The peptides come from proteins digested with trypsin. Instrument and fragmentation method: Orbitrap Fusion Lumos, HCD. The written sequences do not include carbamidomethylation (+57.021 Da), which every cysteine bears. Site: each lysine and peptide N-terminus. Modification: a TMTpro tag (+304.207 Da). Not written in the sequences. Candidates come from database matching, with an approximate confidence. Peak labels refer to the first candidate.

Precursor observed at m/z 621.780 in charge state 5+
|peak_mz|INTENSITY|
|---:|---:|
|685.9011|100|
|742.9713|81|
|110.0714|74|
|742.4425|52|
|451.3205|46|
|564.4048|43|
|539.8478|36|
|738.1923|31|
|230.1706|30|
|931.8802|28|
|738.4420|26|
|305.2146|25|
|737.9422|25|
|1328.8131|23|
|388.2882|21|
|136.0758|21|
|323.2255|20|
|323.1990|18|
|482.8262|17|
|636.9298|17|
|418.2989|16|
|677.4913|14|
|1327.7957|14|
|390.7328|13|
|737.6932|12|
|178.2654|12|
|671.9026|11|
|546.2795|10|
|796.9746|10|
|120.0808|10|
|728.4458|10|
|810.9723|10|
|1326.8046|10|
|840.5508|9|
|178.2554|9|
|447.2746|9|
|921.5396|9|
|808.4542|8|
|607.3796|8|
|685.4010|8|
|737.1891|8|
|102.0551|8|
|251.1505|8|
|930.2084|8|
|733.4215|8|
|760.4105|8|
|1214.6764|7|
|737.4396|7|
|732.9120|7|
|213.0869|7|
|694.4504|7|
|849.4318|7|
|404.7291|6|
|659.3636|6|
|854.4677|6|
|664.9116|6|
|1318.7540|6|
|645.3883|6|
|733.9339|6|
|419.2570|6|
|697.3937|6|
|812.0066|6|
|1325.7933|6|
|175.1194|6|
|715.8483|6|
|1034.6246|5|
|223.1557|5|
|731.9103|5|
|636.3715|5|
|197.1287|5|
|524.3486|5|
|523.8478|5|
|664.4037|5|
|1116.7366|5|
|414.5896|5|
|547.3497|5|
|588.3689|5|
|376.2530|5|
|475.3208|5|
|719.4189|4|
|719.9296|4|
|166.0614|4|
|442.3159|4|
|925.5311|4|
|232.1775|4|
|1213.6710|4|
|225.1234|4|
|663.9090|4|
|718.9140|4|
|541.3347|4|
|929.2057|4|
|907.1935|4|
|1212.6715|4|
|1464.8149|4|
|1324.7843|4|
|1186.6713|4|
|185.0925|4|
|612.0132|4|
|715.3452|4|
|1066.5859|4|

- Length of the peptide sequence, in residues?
  Length: 16 residues.

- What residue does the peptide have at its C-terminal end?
  The residue is lysine (K).

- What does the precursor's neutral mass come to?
  Computed: 3103.864 Da. Method: (m/z − 1.00728) × 5.

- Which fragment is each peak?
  {"451.3205": "y1", "564.4048": "y2", "677.4913": "y3", "840.5508": "y4", "636.9298": "y5++", "694.4504": "y6++", "742.9713": "y7++", "541.3347": "y8+++", "418.2989": "b1", "475.3208": "b2", "482.8262": "b4++", "539.8478": "b5++", "685.9011": "b7++", "742.4425": "b8++", "810.9723": "b9++", "733.9339": "b8-NH3++", "185.0925": "int(PD-CO)", "213.0869": "int(PD)", "223.1557": "int(LH-CO)", "251.1505": "int(LH)", "547.3497": "int(KN)", "645.3883": "int(PDK)", "808.4542": "int(PDKY)", "921.5396": "int(PDKYI)", "1034.6246": "int(PDKYIL)", "102.0551": "Imm-E", "110.0714": "Imm-H", "136.0758": "Imm-Y", "305.2146": "whole tag"}

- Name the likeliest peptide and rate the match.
  LGGKNYELHPDKYILK
Estimated probability: 99%

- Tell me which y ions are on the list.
  y1, y2, y3, y4, y5, y6, y7 and y8.

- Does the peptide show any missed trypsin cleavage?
  Cleavage did not occur after K4 and K12; the total is 2.

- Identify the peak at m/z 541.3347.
  The peak at m/z 541.3347 is assigned to y8+++, which represents the last 8 residues (HPDKYILK), charge 3+.

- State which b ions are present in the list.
  b1, b2, b4, b5, b7, b8 and b9.